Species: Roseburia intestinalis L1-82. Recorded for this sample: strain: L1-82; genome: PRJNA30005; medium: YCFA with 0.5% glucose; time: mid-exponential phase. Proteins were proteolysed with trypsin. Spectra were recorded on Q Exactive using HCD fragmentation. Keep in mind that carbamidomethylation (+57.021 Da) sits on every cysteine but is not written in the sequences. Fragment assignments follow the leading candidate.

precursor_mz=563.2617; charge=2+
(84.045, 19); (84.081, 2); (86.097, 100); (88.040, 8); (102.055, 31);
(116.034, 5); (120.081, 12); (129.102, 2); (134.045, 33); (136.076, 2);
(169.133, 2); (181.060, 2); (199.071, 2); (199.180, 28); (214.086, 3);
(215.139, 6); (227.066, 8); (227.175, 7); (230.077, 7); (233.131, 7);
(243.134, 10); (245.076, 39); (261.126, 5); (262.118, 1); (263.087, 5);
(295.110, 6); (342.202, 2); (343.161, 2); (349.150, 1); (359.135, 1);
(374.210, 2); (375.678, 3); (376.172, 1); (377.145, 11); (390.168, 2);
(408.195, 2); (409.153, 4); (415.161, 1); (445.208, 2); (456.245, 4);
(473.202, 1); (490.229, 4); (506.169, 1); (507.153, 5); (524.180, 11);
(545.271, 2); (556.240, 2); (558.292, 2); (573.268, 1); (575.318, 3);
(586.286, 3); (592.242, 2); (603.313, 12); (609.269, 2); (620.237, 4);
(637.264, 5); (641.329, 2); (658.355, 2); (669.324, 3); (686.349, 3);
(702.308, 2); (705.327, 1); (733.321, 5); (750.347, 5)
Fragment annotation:
134.045	y1
263.087	y2
376.172	y3
227.175	b2
342.202	b3
456.245	b4
603.313	b5
750.347	b6
116.034	y1-H2O
245.076	y2-H2O
586.286	b5-NH3
686.349	b6-CH4SO
733.321	b6-NH3
199.180	a2
575.318	a5
215.139	int. IE-CO
230.077	int. DN
233.131	int. M(ox)I-CO
243.134	int. IE
261.126	int. M(ox)I
262.118	int. NF
295.110	int. FM(ox)
343.161	int. IDN
377.145	int. DNF
390.168	int. M(ox)IE
408.195	int. FM(ox)I
409.153	int. NFM(ox)
490.229	int. IDNF
524.180	int. DNFM(ox)
84.045	imm. E-H2O
86.097	imm. L/I
88.040	imm. D
102.055	imm. E
120.081	imm. F
Call: LIDNFM(ox)IED (near certain)
Calculated mass: 1124.5060 Da | Precursor neutral mass: 1124.509 Da | Order not shown by the fragments: none